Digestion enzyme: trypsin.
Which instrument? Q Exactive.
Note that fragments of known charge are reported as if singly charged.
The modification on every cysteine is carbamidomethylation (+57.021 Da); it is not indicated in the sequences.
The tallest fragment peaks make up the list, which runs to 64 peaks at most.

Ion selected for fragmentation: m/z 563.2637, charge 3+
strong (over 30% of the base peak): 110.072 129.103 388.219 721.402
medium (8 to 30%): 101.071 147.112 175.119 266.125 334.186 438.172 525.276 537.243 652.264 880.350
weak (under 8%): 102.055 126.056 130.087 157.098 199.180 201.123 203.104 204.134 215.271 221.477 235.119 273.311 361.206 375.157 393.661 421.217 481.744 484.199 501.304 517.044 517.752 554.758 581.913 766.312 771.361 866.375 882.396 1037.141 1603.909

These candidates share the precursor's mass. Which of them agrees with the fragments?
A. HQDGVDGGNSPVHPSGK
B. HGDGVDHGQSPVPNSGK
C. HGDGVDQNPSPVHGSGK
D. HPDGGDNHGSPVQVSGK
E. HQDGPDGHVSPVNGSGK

Which one? A, HQDGVDGGNSPVHPSGK.

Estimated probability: 99%
Labelled peaks:
147.11 y1
204.13 y2
388.22 y4
525.28 y5
721.40 y7
361.21 y7^2
266.13 b2
438.17 b4
537.24 b5
652.26 b6
766.31 b8
880.35 b9
484.20 b10^2
129.10 y1-H2O
130.09 y1-NH3
481.74 y10-NH3^2
157.10 internal-GV
235.12 internal-HP
334.19 internal-PVH
421.22 internal-SPVH
101.07 imm(Q)
110.07 imm(H)